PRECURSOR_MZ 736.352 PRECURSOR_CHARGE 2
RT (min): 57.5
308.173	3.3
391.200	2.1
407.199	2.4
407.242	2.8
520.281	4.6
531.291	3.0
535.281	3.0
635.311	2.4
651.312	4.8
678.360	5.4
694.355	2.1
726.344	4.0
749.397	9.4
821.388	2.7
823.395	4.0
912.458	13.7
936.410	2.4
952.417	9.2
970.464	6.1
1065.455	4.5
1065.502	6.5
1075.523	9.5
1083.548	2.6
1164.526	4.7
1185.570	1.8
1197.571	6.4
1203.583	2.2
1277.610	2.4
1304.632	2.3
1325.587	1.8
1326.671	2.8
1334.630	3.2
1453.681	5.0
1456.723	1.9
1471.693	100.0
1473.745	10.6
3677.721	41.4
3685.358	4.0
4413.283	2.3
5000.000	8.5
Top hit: HGIVEDWDLMEK (0.99)
PTMs: none | Molecular formula: C65H98N16O21S | Share of listed intensity explained: 51% | Backbone bonds with an ion: 10 of 11 | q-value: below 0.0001 | Observed mass: 1470.689 Da
Peak identities: 308.173 [b3] | 407.199 [y3] | 407.242 [b4] | 520.281 [y4] | 635.311 [y5] | 651.312 [b6] | 821.388 [y6] | 936.410 [y7] | 952.417 [b8] | 1065.455 [y8] | 1065.502 [b9] | 1164.526 [y9] | 1277.610 [y10] | 1325.587 [b11] | 1334.630 [y11] | 1471.693 [precursor]

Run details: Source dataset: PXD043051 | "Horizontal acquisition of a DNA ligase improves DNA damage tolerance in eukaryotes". Derived from Adineta vaga. Sample conditions: material: whole animal soluble protein extract. Digestion of the proteins employed trypsin. Note that the instrument was timsTOF Pro.